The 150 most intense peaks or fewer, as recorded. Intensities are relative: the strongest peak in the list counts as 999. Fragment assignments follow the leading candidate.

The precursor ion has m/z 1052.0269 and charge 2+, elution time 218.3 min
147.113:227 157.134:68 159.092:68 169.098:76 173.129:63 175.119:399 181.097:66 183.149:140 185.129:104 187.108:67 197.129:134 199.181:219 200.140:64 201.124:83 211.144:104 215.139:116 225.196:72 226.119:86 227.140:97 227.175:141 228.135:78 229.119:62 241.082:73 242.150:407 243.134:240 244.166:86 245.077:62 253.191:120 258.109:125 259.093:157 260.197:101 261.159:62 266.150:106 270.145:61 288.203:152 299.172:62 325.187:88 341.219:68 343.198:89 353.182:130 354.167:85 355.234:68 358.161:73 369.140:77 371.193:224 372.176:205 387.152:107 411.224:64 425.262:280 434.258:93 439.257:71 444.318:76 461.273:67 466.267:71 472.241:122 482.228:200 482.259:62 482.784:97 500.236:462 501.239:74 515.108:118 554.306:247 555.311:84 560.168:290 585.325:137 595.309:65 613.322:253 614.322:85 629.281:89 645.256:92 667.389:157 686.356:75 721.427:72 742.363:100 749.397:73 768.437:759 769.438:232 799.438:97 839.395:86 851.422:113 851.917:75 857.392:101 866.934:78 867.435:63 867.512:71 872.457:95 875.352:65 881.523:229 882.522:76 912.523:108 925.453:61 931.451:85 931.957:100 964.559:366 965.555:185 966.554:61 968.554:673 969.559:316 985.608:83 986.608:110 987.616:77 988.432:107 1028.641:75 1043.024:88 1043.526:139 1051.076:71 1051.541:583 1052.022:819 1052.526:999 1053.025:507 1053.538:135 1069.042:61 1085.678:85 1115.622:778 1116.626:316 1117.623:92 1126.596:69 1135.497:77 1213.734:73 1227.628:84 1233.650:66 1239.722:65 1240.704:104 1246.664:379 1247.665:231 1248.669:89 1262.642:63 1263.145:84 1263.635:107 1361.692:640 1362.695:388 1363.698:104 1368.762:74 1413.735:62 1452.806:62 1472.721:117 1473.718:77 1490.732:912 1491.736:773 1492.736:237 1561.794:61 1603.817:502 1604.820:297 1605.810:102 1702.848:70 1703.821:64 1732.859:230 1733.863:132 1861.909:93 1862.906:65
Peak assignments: 157.134 internal-AL-CO; 173.129 internal-SI-CO; 175.119 y1+; 185.129 internal-AL; 197.129 internal-IT-H2O; 201.124 internal-SI; 215.139 internal-IT; 241.082 internal-EE-H2O; 242.150 b3+; 243.134 internal-LE; 245.077 internal-ED; 259.093 internal-EE; 288.203 y2+; 343.198 a4+; 353.182 b4-H2O+; 354.167 internal-LEE-H2O; 358.161 internal-IED; 371.193 b4+; 372.176 internal-LEE; 425.262 y3+; 472.241 a5+; 482.228 b5-H2O+; 500.236 b5+; 501.239 b5+ 13C; 554.306 y4+; 555.311 y4+ 13C; 585.325 a6+; 595.309 b6-H2O+; 613.322 b6+; 614.322 b6+ 13C; 667.389 y5+; 742.363 b7+; 768.437 y6+; 769.438 y6+ 13C; 857.392 b8+; 866.934 y14++; 867.435 y14++ 13C; 881.523 y7+; 882.522 y7+ 13C; 931.451 y15++; 931.957 y15++ 13C; 968.554 y8+; 969.559 y8+ 13C; 988.432 b9+; 1043.024 precursor-H2O++; 1043.526 precursor-H2O++ 13C; 1052.022 precursor++; 1052.526 precursor++ 13C; 1053.025 precursor++ 13C2; 1115.622 y9+; 1116.626 y9+ 13C; 1117.623 y9+ 13C2; 1135.497 b10+; 1246.664 y10+; 1247.665 y10+ 13C; 1248.669 y10+ 13C2; 1361.692 y11+; 1362.695 y11+ 13C; 1363.698 y11+ 13C2; 1472.721 y12-H2O+; 1473.718 y12-H2O+ 13C; 1490.732 y12+; 1491.736 y12+ 13C; 1492.736 y12+ 13C2; 1603.817 y13+; 1604.820 y13+ 13C; 1605.810 y13+ 13C2; 1732.859 y14+; 1733.863 y14+ 13C; 1861.909 y15+; 1862.906 y15+ 13C
Peptide call: GALEEIEDMFSITLEHLR (firm)
PTMs: none | Calculated mass: 2102.0354 Da | Precursor neutral mass: 2102.039 Da | Stretches of unproven order: G1-L3

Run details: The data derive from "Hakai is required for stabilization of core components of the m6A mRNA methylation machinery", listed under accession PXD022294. The sample was prepared from Drosophila melanogaster. Sample details: strain: S2R+; material: cells; genotype: control knockdown (lacZ dsRNA). The peptides result from digestion with trypsin. Recorded with HCD fragmentation (instrument: Q Exactive Plus).